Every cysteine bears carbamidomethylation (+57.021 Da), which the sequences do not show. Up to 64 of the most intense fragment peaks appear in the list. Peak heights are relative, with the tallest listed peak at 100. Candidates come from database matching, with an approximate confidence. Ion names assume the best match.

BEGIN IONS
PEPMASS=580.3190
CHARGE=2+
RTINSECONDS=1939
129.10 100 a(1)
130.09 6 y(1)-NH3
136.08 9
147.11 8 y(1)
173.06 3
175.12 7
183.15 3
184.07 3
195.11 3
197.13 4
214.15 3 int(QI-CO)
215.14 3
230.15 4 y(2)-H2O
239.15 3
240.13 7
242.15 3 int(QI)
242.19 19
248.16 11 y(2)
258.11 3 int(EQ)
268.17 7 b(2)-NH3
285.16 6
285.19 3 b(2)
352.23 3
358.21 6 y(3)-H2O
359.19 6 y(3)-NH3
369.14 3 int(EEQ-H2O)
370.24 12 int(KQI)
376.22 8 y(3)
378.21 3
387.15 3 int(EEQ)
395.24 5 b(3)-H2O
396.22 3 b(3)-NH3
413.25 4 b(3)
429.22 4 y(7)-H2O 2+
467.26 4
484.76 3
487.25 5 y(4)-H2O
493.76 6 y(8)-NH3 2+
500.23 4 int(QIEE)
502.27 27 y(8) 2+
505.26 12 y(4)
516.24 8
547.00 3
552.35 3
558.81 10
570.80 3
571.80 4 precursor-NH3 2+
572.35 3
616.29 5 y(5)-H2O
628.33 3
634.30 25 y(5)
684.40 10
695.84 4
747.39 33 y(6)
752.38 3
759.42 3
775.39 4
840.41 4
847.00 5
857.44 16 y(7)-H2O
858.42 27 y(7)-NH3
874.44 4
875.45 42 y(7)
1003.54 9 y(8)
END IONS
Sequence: (carb)-LKQIEEQTK
Estimated confidence: 0.99
Alternative assignments: n/a
PTMs: carbamylation on the N-terminus | Cleavages seen: 8 of 8 | Protein: Moesin (MSN, P26038) | Residues: 351-359 | Order not fixed by the main ion series: none

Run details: The biological material was derived from Homo sapiens. Recorded for this sample: clinical group: histologically normal; time: fetal; material: testis; extract: basic reversed-phase peptide fractionation; method: basic reversed-phase fractionation, LTQ Orbitrap Elite; fraction: 11. Proteins were cut into peptides with trypsin. Fragment ions were generated by HCD.